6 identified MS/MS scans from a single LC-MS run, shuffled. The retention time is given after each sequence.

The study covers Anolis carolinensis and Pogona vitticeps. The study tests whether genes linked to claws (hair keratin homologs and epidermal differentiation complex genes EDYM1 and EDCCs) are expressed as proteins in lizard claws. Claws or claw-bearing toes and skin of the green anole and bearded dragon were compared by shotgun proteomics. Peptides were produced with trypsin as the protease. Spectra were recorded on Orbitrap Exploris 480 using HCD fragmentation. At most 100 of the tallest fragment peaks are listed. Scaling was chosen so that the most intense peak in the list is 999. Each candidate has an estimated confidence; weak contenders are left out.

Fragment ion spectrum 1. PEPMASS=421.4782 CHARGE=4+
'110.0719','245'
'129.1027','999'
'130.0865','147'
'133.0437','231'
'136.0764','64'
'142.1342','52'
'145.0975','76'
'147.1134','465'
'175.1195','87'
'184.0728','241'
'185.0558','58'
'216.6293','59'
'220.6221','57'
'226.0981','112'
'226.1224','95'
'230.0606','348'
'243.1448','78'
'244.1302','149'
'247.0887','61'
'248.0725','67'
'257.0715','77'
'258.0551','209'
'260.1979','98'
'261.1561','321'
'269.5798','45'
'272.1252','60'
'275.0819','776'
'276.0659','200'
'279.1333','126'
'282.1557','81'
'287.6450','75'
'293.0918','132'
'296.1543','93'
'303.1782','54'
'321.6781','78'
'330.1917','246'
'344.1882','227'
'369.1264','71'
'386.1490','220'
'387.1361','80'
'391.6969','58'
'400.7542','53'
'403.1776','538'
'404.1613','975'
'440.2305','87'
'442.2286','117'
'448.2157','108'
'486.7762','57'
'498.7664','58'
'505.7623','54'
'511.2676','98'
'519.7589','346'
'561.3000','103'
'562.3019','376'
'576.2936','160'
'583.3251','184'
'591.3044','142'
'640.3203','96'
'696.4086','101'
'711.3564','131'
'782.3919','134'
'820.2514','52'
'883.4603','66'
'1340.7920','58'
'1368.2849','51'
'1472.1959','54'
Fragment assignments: y1 at 175.12; y2 at 303.18; y3 at 440.23; y3^2 at 220.62; y4 at 511.27; y5 at 640.32; y6 at 711.36; y7 at 782.39; y7^2 at 391.70; y8^2 at 442.23; y9^2 at 498.77; b5^2 at 287.65; b6^2 at 344.19; b9^2 at 486.78; b5-NH3^2 at 279.13; imm H at 110.07
Call: HKGHNIITAAEAHQR (99%)
Elution time: 21.4 minutes

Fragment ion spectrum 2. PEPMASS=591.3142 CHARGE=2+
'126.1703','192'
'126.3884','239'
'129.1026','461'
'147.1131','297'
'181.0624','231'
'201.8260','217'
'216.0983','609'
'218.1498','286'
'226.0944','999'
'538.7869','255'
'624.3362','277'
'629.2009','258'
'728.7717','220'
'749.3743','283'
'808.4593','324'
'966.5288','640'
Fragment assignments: y1 at 147.11; y2 at 218.15; y5 at 624.34; y7 at 808.46; y9 at 966.53; b2 at 216.10; y1-H2O at 129.10; y10-H2O^2 at 538.79
Call: SQGTALDKYAK (99%)
Elution time: 25.6 minutes

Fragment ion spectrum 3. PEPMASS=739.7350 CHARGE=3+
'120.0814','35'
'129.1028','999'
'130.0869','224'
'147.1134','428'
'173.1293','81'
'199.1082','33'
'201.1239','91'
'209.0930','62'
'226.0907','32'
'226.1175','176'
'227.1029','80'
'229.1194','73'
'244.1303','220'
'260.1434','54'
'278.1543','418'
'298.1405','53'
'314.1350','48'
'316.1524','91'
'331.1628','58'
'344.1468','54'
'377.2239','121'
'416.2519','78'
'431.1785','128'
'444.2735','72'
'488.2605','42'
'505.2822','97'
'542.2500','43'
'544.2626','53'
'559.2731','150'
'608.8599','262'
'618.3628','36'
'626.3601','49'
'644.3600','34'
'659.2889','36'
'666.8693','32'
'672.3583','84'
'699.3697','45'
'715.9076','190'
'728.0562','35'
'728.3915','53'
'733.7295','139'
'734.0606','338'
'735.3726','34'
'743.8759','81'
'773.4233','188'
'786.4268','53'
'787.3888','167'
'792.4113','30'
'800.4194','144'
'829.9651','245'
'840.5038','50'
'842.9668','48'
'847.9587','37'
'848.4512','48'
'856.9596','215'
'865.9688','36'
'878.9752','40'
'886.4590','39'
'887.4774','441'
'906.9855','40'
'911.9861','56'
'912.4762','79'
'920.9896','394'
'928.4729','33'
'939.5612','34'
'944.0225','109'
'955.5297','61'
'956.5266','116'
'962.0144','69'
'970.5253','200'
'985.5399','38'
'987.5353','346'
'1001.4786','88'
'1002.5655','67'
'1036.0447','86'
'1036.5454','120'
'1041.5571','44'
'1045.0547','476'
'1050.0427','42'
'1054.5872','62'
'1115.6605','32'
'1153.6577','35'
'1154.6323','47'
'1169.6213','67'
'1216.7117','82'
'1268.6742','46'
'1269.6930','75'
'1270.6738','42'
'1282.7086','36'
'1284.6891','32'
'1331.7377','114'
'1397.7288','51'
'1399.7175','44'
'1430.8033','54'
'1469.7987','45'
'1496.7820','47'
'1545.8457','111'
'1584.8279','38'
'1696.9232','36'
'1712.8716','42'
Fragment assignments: y1 at 147.11; y2 at 278.15; y3 at 377.22; y4 at 505.28; y5 at 618.36; y9 at 1115.66; y10 at 1216.71; y10^2 at 608.86; y11 at 1331.74; y12 at 1430.80; y12^2 at 715.91; y13 at 1545.85; y13^2 at 773.42; y14^2 at 829.97; y15^2 at 887.48; y16^2 at 944.02; y17^2 at 987.54; y18^2 at 1045.05; b2 at 244.13; b3 at 331.16; b5 at 559.27; b6 at 672.36; b7 at 787.39; b8 at 886.46; b9 at 1001.48; b13^2 at 743.88; b14^2 at 800.42; b15^2 at 856.96; b16^2 at 920.99; b17^2 at 970.53; b18^2 at 1036.04; y1-H2O at 129.10; y1-NH3 at 130.09; y2-H2O at 260.14; y4-NH3 at 488.26; y18-NH3^2 at 1036.55; b2-H2O at 226.12; b2-NH3 at 227.10; b3-NH3 at 314.14; b5-NH3 at 542.25; b15-H2O^2 at 847.96; b15-NH3^2 at 848.45; b16-H2O^2 at 911.99; b16-NH3^2 at 912.48; b17-NH3^2 at 962.01; a6 at 644.36; precursor-H2O^3 at 733.73; precursor-NH3^3 at 734.06; internal SI-CO at 173.13; internal SI at 201.12; internal ID at 229.12; internal DSI-H2O at 298.14; internal DSI at 316.15; internal DID at 344.15; internal DSID at 431.18
Call: KDSIDIDVDTIDRIIQVMK (99%)
Elution time: 97.8 minutes

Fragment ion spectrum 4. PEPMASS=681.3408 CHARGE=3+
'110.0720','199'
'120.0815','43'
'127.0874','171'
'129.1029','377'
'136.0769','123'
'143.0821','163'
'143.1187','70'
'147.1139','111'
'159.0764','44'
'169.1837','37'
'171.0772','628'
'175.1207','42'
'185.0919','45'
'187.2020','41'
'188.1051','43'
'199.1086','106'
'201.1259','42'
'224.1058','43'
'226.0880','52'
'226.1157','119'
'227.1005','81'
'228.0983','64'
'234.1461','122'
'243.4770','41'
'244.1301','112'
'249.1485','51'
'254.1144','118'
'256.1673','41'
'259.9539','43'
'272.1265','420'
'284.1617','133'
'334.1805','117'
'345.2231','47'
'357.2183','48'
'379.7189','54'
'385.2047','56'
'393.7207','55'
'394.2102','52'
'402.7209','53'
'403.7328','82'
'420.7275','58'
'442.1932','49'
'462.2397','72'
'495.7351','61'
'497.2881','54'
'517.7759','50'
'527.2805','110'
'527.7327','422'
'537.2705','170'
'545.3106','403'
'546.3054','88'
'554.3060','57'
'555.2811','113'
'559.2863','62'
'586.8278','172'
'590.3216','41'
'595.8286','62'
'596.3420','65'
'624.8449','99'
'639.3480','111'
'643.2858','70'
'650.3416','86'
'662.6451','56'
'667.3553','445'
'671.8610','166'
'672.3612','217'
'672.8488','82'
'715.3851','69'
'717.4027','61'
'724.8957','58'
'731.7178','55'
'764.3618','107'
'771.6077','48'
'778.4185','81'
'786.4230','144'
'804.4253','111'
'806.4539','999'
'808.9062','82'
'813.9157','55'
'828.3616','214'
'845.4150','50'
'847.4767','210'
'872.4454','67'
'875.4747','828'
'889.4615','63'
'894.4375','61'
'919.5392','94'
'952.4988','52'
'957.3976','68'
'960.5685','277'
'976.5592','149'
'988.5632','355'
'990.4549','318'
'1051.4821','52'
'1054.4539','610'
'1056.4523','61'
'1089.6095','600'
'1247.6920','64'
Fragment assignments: y1 at 147.11; y2 at 234.15; y5 at 643.29; y7 at 828.36; y8 at 957.40; y9 at 1054.45; y9^2 at 527.73; b6 at 717.40; b7 at 804.43; b7^2 at 402.72; b8 at 875.47; b9 at 988.56; y1-H2O at 129.10; y7-CH4SO at 764.36; y9-CH4SO at 990.45; y9-CH4SO^2 at 495.74; b7-H2O at 786.42; b7-H2O^2 at 393.72; b7-NH3^2 at 394.21; a8 at 847.48; a9 at 960.57; imm F at 120.08; imm Y at 136.08
Call: YRVLNASAIPEGQFM(ox)DSK (99%)
Elution time: 54.9 minutes

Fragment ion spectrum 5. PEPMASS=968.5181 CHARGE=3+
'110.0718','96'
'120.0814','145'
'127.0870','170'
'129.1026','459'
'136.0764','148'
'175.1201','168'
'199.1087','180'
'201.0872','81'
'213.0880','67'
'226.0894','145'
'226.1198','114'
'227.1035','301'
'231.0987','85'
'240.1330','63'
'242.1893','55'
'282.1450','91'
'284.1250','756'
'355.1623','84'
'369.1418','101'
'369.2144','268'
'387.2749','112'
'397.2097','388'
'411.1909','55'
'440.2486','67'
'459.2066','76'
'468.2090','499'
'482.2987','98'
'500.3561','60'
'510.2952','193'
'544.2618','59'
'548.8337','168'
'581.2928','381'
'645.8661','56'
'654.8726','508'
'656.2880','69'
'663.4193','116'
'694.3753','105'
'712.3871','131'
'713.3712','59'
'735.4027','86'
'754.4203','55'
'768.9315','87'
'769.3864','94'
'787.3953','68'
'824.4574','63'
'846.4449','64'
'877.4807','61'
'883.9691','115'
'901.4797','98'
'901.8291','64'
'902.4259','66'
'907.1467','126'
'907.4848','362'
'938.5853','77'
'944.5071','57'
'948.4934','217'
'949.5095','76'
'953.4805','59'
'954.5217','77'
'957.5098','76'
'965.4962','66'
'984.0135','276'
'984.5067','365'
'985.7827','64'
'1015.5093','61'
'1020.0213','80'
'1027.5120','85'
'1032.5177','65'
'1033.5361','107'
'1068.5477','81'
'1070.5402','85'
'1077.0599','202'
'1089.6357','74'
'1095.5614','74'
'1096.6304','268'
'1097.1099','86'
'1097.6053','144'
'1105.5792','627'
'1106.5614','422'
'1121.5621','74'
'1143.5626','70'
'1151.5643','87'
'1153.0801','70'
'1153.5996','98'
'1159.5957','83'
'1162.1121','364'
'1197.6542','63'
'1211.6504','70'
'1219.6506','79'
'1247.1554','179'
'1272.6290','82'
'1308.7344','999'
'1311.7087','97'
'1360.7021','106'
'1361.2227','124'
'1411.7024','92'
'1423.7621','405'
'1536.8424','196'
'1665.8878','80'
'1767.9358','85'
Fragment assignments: y1 at 175.12; y3 at 387.27; y4 at 500.36; y5 at 663.42; y7 at 938.59; y9^2 at 548.83; y11 at 1308.73; y11^2 at 654.87; y12 at 1423.76; y12^2 at 712.39; y13 at 1536.84; y13^2 at 768.93; y14 at 1665.89; y15^2 at 883.97; y16^2 at 948.49; y17^2 at 984.01; y18^2 at 1033.54; y19^2 at 1077.06; y20^2 at 1105.58; y21^2 at 1162.11; y23^2 at 1247.16; y24^2 at 1311.71; y25^3 at 907.15; b3 at 282.15; b4 at 411.19; b5 at 468.21; b6 at 581.29; b7 at 694.38; y11-H2O^2 at 645.87; y19-NH3^2 at 1068.55; y21-NH3^2 at 1153.60; internal PE-CO at 199.11; internal AE at 201.09; internal DP at 213.09; internal PE at 227.10; internal ET at 231.10; internal PEG at 284.13; internal APEG at 355.16; internal PEGL at 397.21; internal TEID at 459.21; internal PEGLL at 510.30; imm F at 120.08; imm Y at 136.08; y25^3 13C at 907.48; y17^2 13C at 984.51
Call: (ac)-AAPEGLLGSVAETEIDPDGTFKYILVR (90%)
Elution time: 100.9 minutes

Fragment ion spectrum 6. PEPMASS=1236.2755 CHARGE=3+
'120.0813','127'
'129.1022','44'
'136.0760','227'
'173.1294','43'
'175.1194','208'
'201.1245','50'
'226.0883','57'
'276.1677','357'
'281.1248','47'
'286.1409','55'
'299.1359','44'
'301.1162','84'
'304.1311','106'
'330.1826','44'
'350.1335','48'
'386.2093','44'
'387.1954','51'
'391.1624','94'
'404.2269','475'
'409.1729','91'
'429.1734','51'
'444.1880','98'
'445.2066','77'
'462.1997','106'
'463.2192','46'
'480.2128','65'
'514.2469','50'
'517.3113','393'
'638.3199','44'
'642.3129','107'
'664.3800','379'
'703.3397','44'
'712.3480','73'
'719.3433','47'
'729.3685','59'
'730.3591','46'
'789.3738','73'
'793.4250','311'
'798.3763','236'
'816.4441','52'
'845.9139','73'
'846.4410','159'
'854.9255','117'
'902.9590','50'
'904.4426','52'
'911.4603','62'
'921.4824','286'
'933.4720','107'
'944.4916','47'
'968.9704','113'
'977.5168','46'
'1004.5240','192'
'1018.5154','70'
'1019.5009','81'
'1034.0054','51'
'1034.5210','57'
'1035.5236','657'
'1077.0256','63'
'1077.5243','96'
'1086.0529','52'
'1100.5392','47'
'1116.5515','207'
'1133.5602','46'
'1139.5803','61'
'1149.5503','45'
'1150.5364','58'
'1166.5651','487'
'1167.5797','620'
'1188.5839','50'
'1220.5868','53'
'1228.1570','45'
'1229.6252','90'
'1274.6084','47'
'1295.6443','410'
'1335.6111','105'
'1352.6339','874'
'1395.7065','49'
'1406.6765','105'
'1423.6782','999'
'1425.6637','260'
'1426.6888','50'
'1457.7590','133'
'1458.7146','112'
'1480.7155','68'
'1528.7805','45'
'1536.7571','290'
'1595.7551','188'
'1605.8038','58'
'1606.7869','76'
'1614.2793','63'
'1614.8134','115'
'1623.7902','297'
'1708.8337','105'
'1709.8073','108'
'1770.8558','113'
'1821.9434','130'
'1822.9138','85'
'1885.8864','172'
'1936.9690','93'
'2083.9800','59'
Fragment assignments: y1 at 175.12; y2 at 276.17; y3 at 404.23; y4 at 517.31; y5 at 664.38; y6 at 793.43; y7 at 921.48; y8 at 1035.52; y9 at 1166.57; y13 at 1536.76; y14 at 1623.79; y15 at 1770.86; y16 at 1885.89; y29^2 at 1614.28; b4 at 409.17; b5 at 480.21; b8 at 846.44; b9 at 933.47; b10 at 1004.52; b11 at 1167.58; b12 at 1295.64; b14 at 1423.68; b14^2 at 712.35; b15 at 1480.72; b16 at 1595.76; b16^2 at 798.38; b17 at 1708.83; b17^2 at 854.93; b18 at 1821.94; b18^2 at 911.46; b19 at 1936.97; b19^2 at 968.97; b20 at 2083.98; y3-H2O at 386.21; y3-NH3 at 387.20; y7-NH3 at 904.44; y8-NH3 at 1018.52; y10-NH3 at 1220.59; y29-NH3^2 at 1605.80; b3-H2O at 304.13; b4-H2O at 391.16; b5-H2O at 462.20; b11-H2O at 1149.55; b11-NH3 at 1150.54; b14-NH3 at 1406.68; b14-H2O^2 at 703.34; b16-H2O^2 at 789.37; b17-H2O^2 at 845.91; b18-NH3^2 at 902.96; b20-NH3^2 at 1034.01; b21-H2O^2 at 1077.03; b21-NH3^2 at 1077.52; b22-H2O^2 at 1133.56; a11 at 1139.58; a14 at 1395.71; internal SL-CO at 173.13; internal SL at 201.12; internal GDL at 286.14; internal GAGD at 301.12; internal DFS at 350.13; internal LDFS at 463.22; imm F at 120.08; imm Y at 136.08
Call: ASYSAPLRSAYQGAGDLLDFSLADAMNQEFLQTR (99%)
Elution time: 99.7 minutes